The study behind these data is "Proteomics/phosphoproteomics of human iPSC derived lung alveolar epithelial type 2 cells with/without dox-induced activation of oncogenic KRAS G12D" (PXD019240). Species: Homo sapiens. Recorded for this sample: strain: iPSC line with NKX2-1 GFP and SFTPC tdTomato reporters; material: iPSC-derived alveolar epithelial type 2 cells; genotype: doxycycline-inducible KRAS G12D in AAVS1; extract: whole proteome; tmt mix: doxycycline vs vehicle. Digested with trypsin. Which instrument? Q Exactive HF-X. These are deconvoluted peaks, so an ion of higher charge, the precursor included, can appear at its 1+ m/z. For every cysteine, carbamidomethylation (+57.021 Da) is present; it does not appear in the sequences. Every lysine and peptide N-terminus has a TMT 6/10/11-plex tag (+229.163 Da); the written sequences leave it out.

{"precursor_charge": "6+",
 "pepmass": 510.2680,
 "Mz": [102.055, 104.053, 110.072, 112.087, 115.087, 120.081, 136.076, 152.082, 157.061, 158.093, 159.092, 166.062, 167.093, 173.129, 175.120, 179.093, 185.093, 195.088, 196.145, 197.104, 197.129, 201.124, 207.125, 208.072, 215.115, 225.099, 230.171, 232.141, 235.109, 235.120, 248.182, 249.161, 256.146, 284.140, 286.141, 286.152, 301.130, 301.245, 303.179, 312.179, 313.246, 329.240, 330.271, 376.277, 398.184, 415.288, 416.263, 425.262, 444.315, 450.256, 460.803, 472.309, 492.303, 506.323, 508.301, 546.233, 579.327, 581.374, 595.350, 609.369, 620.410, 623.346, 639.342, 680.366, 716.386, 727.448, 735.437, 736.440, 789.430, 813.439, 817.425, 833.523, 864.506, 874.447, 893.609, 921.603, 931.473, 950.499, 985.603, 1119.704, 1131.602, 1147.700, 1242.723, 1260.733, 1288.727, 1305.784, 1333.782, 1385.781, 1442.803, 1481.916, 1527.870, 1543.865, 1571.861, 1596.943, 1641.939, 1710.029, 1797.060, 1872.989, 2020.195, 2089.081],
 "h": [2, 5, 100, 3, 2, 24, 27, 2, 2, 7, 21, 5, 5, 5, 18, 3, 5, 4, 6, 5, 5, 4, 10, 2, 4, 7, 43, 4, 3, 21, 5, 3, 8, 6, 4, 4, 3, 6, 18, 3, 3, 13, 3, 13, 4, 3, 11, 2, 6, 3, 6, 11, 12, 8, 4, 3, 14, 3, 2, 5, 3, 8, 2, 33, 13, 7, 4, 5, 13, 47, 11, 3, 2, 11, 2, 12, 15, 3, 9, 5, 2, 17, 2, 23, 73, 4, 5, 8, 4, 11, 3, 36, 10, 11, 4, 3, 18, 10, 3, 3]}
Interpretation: VYMGHGGKPWVSDFSHPHYLAGR
ID confidence: firm
Also possible: nothing close
Modifications: only the fixed ones
Molecular formula: C136[13C]8H208N36[15N]2O34S
Monoisotopic mass: 3055.5645 Da
Error: -0.1 ppm
Cleavages seen: 19 of 22
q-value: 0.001
Species: Homo sapiens
Neutral mass: 3055.564 Da
Annotation: y1 +R 175.120; y2 +G 232.141; y3 +A 303.179; y4 +L 416.263; y5 +Y 579.327; y6 +H 716.386; y7 +P 813.439; y8 +H 950.499; b1 +V 329.240; b2 +Y 492.303; b3 +M 623.346; b4 +G 680.366; b5 +H 817.425; b6 +G 874.447; b7 +G 931.473; b8 +K 1288.727; b9 +P 1385.781; b10 +W 1571.861; b13 +VSD 1872.989; y1-NH3 158.093; y2-NH3 215.115; y3-NH3 286.152; b15-H2O 2089.081; a1 301.245; a3 595.350; a5 789.430; a8 1260.733; a10 1543.865; int(GH-CO) 167.093; int(GH) 195.088; int(SH-CO) 197.104; int(HP-CO) 207.125; int(SH) 225.099; int(FS) 235.109; int(HP) 235.120; int(PW-CO) 256.146; int(PW) 284.140; int(HY) 301.130; int(PHY) 398.184; int(GK) 415.288; int(GGK) 472.309; int(HGGK) 609.369; Imm-M 104.053; Imm-H 110.072; Imm-R-NH3 112.087; Imm-F 120.081; Imm-Y 136.076; Imm-W 159.092; cleaved tag 230.171